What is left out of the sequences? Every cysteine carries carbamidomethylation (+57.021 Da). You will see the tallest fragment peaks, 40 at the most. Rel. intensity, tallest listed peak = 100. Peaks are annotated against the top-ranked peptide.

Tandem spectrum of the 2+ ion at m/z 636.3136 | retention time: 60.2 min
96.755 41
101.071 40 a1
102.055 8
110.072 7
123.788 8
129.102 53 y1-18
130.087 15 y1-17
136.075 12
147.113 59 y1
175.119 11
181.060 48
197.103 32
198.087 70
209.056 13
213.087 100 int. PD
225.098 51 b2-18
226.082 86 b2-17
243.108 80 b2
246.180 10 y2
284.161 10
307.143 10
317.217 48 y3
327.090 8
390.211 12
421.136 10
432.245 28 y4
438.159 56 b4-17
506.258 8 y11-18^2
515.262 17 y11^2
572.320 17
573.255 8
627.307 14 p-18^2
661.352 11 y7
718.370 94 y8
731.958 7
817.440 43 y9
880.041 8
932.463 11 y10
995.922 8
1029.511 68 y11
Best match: QNPDVGTGAN[+0.9840]AVK
Assignment confidence: high
Precursor mass error: -2.1 ppm | Explained intensity: 72% | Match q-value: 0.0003 | From protein: Aminopeptidase (TRIADDRAFT_20166, B3RHX4) | Precursor neutral mass: 1270.613 Da

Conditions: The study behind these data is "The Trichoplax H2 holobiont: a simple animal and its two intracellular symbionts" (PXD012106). The specimen is from Trichoplax sp. H2. The sample: material: whole animals. Digestion of the proteins employed trypsin. Fragmentation: HCD; instrument: Q Exactive.